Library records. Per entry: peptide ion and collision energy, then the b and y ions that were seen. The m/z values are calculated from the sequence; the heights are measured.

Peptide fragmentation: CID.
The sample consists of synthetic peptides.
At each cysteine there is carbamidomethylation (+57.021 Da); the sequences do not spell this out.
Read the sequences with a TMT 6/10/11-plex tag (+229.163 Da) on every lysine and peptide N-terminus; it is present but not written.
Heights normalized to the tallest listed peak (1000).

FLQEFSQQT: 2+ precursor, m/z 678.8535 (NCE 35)
248.124 : 200 [y2] | 463.215 : 133 [y4] |
610.283 : 1000 [y5] | 747.424 : 133 [b4] |
867.384 : 467 [y7] | 1109.583 : 667 [b7]

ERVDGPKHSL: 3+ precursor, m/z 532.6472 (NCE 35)
258.161 : 40 [b2 2+] | 307.695 : 10 [b3 2+] |
356.193 : 20 [y3] | 359.213 : 20 [b1] |
365.208 : 1000 [b4 2+] | 393.719 : 20 [b5 2+] |
434.266 : 70 [y6 2+] | 491.780 : 10 [y7 2+] |
515.314 : 210 [b2] | 619.364 : 10 [y9 2+] |
620.874 : 20 [b7 2+] | 689.404 : 20 [b8 2+] |
713.451 : 20 [y4] | 729.409 : 50 [b4] |
810.503 : 10 [y5] | 867.525 : 300 [y6]

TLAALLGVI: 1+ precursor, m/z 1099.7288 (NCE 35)
331.218 : 10 [b1] | 444.302 : 60 [b2] |
515.339 : 170 [b3] | 585.397 : 10 [y6] |
586.376 : 370 [b4] | 699.460 : 730 [b5] |
812.544 : 840 [b6] | 869.566 : 720 [b7] |
968.634 : 1000 [b8]

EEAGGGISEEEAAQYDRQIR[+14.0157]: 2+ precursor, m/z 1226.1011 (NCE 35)
359.213 : 50 [b1] | 430.277 : 40 [y3] |
488.255 : 140 [b2] | 559.292 : 110 [b3] |
586.378 : 450 [y4] | 616.314 : 70 [b4] |
632.326 : 20 [y10 2+] | 673.335 : 80 [b5] |
696.847 : 30 [y11 2+] | 730.357 : 170 [b6] |
761.368 : 10 [y12 2+] | 804.884 : 20 [y13 2+] |
843.441 : 180 [b7] | 861.426 : 10 [y14 2+] |
864.469 : 10 [y6] | 889.937 : 30 [y15 2+] |
918.448 : 90 [y16 2+] | 930.473 : 80 [b8] |
946.958 : 50 [y17 2+] | 982.477 : 600 [y18 2+] |
992.527 : 20 [y7] | 1011.466 : 40 [b17 2+] |
1046.998 : 600 [y19 2+] | 1059.516 : 300 [b9] |
1063.564 : 30 [y8] | 1075.495 : 160 [b18 2+] |
1132.037 : 280 [b19 2+] | 1134.601 : 190 [y9] |
1188.558 : 1000 [b10] | 1263.644 : 120 [y10] |
1317.601 : 350 [b11] | 1388.638 : 110 [b12] |
1392.687 : 80 [y11] | 1459.675 : 110 [b13] |
1521.729 : 10 [y12] | 1587.734 : 50 [b14] |
1608.761 : 50 [y13] | 1750.797 : 30 [b15] |
1865.824 : 570 [b16] | 1963.947 : 20 [y18]

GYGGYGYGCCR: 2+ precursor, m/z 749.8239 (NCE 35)
287.192 : 100 [b1] | 335.150 : 50 [y2] |
358.136 : 30 [y5 2+] | 450.255 : 160 [b2] |
468.179 : 30 [y7 2+] | 495.180 : 50 [y3] |
496.689 : 30 [y8 2+] | 507.276 : 150 [b3] |
525.200 : 40 [y9 2+] | 552.202 : 120 [y4] |
564.298 : 200 [b4] | 606.732 : 50 [y10 2+] |
715.265 : 250 [y5] | 727.361 : 1000 [b5] |
772.286 : 200 [y6] | 784.383 : 320 [b6] |
935.350 : 100 [y7] | 947.446 : 390 [b7] |
992.371 : 160 [y8] | 1004.468 : 240 [b8] |
1049.393 : 380 [y9] | 1164.498 : 240 [b9] |
1212.456 : 130 [y10] | 1324.529 : 210 [b10]

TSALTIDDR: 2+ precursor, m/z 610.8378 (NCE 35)
175.119 : 110 [y1] | 290.146 : 1000 [y2] |
331.218 : 50 [b1] | 405.173 : 20 [y3] |
418.250 : 30 [b2] | 445.733 : 10 [y8 2+] |
489.287 : 80 [b3] | 518.257 : 10 [y4] |
619.305 : 20 [y5] | 703.419 : 130 [b5] |
732.389 : 10 [y6] | 803.426 : 20 [y7] |
816.503 : 50 [b6] | 890.458 : 50 [y8] |
931.530 : 510 [b7] | 1046.557 : 100 [b8]

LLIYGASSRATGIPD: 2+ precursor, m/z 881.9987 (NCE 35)
343.254 : 100 [b1] | 344.182 : 10 [y3] |
456.338 : 170 [b2] | 569.422 : 160 [b3] |
595.858 : 40 [b9 2+] | 631.377 : 20 [b10 2+] |
681.901 : 30 [b11 2+] | 710.411 : 390 [b12 2+] |
729.389 : 20 [y7] | 732.486 : 100 [b4] |
766.954 : 1000 [b13 2+] | 789.507 : 50 [b5] |
815.480 : 110 [b14 2+] | 816.421 : 90 [y8] |
860.544 : 200 [b6] | 903.453 : 50 [y9] |
947.576 : 20 [b7] | 974.490 : 30 [y10] |
1031.512 : 170 [y11] | 1190.709 : 20 [b9] |
1194.575 : 240 [y12] | 1307.659 : 130 [y13] |
1362.794 : 10 [b11] | 1419.816 : 30 [b12] |
1420.743 : 110 [y14] | 1532.900 : 130 [b13]

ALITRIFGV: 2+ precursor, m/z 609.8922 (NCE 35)
175.108 : 20 [y2] | 301.207 : 560 [b1] |
322.176 : 110 [y3] | 392.766 : 1000 [b5 2+] |
414.291 : 660 [b2] | 435.260 : 130 [y4] |
449.308 : 260 [b6 2+] | 522.842 : 400 [b7 2+] |
527.375 : 980 [b3] | 551.353 : 390 [b8 2+] |
591.361 : 100 [y5] | 628.423 : 200 [b4] |
692.409 : 430 [y6] | 784.524 : 70 [b5] |
805.493 : 630 [y7] | 897.608 : 50 [b6] |
918.577 : 850 [y8] | 1044.677 : 70 [b7] |
1101.698 : 20 [b8]

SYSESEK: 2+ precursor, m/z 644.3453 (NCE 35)
317.202 : 430 [b1] | 376.276 : 920 [y1] |
404.716 : 20 [y5 2+] | 480.266 : 360 [b2] |
486.248 : 60 [y6 2+] | 505.318 : 180 [y2] |
567.298 : 330 [b3] | 592.350 : 1000 [y3] |
696.340 : 700 [b4] | 721.393 : 340 [y4] |
783.372 : 180 [b5] | 808.425 : 660 [y5] |
912.415 : 890 [b6] | 971.488 : 520 [y6]

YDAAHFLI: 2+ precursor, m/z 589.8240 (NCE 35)
393.234 : 20 [b1] | 394.200 : 600 [b5 2+] |
467.735 : 1000 [b6 2+] | 508.260 : 40 [b2] |
524.277 : 740 [b7 2+] | 529.313 : 40 [y4] |
650.335 : 120 [b4] | 671.388 : 20 [y6] |
787.394 : 110 [b5] | 934.462 : 10 [b6]

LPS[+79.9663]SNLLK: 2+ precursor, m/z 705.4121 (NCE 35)
343.254 : 1000 [b1] | 376.276 : 310 [y1] |
440.307 : 10 [b2] | 485.762 : 60 [y6 2+] |
489.360 : 180 [y2] | 534.289 : 50 [y7 2+] |
602.444 : 80 [y3] | 607.305 : 30 [b3] |
694.337 : 20 [b4] | 716.487 : 100 [y4] |
803.519 : 490 [y5] | 808.380 : 40 [b5] |
921.464 : 60 [b6] | 970.517 : 600 [y6] |
1034.548 : 170 [b7] | 1067.570 : 520 [y7]

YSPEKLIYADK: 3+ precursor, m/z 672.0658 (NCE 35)
376.276 : 600 [y1] | 393.234 : 140 [b1] |
480.266 : 140 [b2] | 491.303 : 150 [y2] |
532.313 : 290 [b5 2+] | 562.340 : 220 [y3] |
588.855 : 490 [b6 2+] | 645.397 : 630 [b7 2+] |
654.918 : 180 [y7 2+] | 706.361 : 120 [b4] |
719.440 : 10 [y8 2+] | 725.403 : 590 [y4] |
726.929 : 390 [b8 2+] | 762.447 : 180 [b9 2+] |
767.966 : 350 [y9 2+] | 811.482 : 370 [y10 2+] |
819.961 : 1000 [b10 2+] | 838.487 : 160 [y5] |
951.571 : 60 [y6] | 1289.787 : 10 [b7]

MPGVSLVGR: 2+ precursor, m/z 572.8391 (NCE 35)
175.119 : 20 [y1] | 331.209 : 10 [y3] |
361.211 : 370 [b1] | 444.293 : 20 [y4] |
458.263 : 10 [b2] | 515.285 : 20 [b3] |
531.325 : 30 [y5] | 614.353 : 40 [b4] |
687.415 : 30 [y7] | 701.385 : 70 [b5] |
784.468 : 1000 [y8] | 814.469 : 100 [b6] |
913.538 : 70 [b7] | 970.559 : 50 [b8]